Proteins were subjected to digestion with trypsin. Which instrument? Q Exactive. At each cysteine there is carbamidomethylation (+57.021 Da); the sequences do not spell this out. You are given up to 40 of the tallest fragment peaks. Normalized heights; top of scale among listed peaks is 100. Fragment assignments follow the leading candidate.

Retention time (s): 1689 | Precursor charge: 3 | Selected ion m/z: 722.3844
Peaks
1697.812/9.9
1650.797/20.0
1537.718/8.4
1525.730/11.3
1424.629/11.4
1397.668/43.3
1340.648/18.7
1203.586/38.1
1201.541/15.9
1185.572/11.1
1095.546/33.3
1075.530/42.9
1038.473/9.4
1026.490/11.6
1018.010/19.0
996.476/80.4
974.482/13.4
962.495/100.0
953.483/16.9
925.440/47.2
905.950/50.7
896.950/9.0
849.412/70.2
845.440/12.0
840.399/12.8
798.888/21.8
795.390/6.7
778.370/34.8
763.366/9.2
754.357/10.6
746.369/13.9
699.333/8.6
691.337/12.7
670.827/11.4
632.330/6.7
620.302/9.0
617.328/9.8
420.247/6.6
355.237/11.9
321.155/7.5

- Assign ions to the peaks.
  y17++	962.495
y15++	849.412
y16++	905.950
y12	1397.668
y9	1075.530
y10	1203.586
y14++	798.888
y18-NH3++	1018.010
y11	1340.648
y17-H2O++	953.483
y6	746.369
y8	974.482
y15-H2O++	840.399
y7	845.440
b3	355.237
y11++	670.827
y13	1525.730
y10-H2O	1185.572
y13-H2O++	754.357
y15	1697.812
y5	617.328
y13++	763.366
y16-H2O++	896.950
y12++	699.333

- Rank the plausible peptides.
  #1 IQLITAQGHQTEVEVEDVR	99%
Probable second peptide in the scan: GSGFVAFSAASEASR/2 at m/z 722.35, with y6 620.302, y7 691.337, y8 778.370, y9 925.440, y10 996.476, y11 1095.546